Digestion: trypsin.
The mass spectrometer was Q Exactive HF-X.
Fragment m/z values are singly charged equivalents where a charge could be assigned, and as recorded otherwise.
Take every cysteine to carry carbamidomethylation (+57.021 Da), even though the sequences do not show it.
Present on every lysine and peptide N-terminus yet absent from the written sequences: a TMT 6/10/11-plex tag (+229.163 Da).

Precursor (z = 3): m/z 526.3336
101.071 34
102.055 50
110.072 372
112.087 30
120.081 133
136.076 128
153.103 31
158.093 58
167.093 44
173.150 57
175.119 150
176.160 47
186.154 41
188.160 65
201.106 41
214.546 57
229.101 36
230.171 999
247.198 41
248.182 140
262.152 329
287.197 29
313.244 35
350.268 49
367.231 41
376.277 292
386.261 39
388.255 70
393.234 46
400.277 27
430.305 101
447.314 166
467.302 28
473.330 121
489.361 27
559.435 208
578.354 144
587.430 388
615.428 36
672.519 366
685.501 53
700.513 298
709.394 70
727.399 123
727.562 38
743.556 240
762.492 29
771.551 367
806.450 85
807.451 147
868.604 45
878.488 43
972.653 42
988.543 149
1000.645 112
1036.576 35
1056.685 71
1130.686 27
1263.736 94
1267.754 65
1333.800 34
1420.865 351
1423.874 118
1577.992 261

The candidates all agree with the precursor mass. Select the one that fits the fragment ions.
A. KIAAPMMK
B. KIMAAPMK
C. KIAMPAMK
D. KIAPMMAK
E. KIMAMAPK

D
The number of matched b and y ions is 5 for A, 3 for B, 6 for C, 10 for D and 4 for E.

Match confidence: 0.99
Peak identities:
whole tag 230.171
b1 587.430
b3 771.551
a2 672.519
b2 700.513
y1 376.277
a3 743.556
a1 559.435
y2 447.314
y3 578.354
y5 806.450
y4 709.394
b4 868.604
b6 1130.686